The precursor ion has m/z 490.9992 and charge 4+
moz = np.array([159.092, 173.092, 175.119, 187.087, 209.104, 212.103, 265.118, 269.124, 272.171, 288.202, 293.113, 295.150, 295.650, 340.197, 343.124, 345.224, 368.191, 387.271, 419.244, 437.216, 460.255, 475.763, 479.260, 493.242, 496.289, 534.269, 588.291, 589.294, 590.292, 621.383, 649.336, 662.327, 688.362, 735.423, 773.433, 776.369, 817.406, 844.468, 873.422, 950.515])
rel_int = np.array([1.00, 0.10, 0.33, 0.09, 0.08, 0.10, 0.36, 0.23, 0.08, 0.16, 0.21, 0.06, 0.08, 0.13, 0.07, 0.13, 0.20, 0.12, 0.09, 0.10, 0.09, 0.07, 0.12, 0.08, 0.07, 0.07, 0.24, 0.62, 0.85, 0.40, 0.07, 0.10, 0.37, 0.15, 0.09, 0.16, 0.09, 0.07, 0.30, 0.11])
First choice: ATGDSTLYTTSQNPHVIR (strong)
Modifications: none | Elemental formula: C83H133N25O30 | Calculated monoisotopic mass: 1959.9650 Da | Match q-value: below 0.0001 | Source protein: Carbon monoxide dehydrogenase, large subunit (coxL-1, Q5LT95) | Residues: 214-231 | Protein's organism: Ruegeria pomeroyi | Neutral mass: 1959.968 Da | Residues the ladder does not order: A1-T2, G3-T10, S11-Q12, P14-H15
Peak assignments: y1 175.119 | y2 288.202 | y3 387.271 | y5 621.383 | y6 735.423 | y8 950.515 | y8++ 475.763 | b2 173.092 | y11-H2O++ 649.336 | b3-H2O 212.103

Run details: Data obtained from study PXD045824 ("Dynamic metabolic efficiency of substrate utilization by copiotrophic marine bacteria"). Organisms in this study: Alteromonas macleodii and Ruegeria pomeroyi DSS-3. Sample conditions: strain: DSS-3; material: cells; medium: acetate. Digestion protease: trypsin. Instrument | Orbitrap Fusion.